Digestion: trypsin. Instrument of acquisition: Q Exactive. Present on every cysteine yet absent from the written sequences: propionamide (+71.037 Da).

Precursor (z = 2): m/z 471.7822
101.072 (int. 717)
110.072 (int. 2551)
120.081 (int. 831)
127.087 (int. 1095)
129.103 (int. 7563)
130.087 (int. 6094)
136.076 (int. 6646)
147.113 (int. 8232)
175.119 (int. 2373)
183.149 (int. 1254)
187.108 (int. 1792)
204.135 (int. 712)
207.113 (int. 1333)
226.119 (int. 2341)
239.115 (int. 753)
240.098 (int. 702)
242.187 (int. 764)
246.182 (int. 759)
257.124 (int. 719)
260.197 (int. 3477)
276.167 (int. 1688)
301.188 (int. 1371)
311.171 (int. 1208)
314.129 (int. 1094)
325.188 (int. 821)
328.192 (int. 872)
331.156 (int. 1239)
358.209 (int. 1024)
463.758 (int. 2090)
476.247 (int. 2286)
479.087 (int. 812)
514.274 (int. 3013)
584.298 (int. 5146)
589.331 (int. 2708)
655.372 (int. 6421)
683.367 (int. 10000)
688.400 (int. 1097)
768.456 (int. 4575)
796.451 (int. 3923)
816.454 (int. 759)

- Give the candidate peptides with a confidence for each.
  #1 CRPVGVLK 98%

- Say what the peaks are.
  147.113 = y1; 260.197 = y2; 331.156 = b2; 584.298 = b5; 683.367 = b6; 796.451 = b7; 129.103 = y1-H2O; 130.087 = y1-NH3; 242.187 = y2-H2O; 314.129 = b2-NH3; 655.372 = a6; 768.456 = a7

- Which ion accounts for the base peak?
  At m/z 683.367 the ion is b6, which denotes the first 6 residues (CRPVGV), charge 1+.